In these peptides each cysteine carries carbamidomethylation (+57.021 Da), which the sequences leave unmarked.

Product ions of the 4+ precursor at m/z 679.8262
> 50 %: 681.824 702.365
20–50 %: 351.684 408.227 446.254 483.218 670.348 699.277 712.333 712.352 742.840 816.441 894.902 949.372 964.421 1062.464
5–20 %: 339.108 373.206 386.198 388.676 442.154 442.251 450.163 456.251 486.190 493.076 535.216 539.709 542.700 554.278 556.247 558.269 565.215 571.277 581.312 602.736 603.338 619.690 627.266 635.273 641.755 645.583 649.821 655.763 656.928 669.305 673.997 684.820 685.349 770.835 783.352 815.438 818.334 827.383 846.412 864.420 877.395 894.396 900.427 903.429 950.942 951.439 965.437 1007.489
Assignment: unidentified
Measured neutral mass: 2715.276 Da

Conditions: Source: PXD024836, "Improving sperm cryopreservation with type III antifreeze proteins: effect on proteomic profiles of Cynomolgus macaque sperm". Conditions of this sample: organism: Macaca fascicularis; material: sperm. Protein cleavage by trypsin. Acquired on timsTOF Pro.